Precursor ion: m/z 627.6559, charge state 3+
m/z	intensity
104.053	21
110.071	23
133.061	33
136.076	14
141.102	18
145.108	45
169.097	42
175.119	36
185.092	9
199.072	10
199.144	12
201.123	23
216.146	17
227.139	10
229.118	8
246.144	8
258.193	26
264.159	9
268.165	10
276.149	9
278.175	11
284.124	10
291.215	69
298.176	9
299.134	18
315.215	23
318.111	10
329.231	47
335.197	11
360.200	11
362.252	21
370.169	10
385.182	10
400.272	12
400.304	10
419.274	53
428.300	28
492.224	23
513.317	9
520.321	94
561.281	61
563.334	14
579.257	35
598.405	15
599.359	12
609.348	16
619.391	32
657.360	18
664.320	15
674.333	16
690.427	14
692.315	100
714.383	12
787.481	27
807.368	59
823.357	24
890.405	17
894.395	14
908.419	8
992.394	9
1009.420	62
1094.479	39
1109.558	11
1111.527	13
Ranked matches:
1) (itraq4)-MSESLDTADPAVTGAK(itraq4), firm, 99%
Mass error: +1.0 ppm
Intensity explained: 40%
Bond coverage: 12 of 15
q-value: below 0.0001
Protein: Ras-related protein Rab-3A (Rab3a, P63011)
Protein positions: 187-202
Species: Mus musculus
Order taken from the database: S2-E3, L5-D6, A8-D9
Assignments: 104.053 (M immonium), 145.108 (whole tag), 268.165 (int(PAV)), 276.149 (b1), 284.124 (int(ADP)), 291.215 (y1), 362.252 (y2), 419.274 (y3), 492.224 (b3), 520.321 (y4), 579.257 (b4), 619.391 (y5), 674.333 (b5-H2O), 690.427 (y6), 787.481 (y7), 807.368 (b6), 890.405 (b7-H2O), 908.419 (b7), 1094.479 (b9)

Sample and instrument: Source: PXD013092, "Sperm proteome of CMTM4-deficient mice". The sample derives from Mus musculus. Sample conditions: material: sperm; itraq mix: Cmtm4 knockout and wild type. Digestion: trypsin. Instrument used: Q Exactive.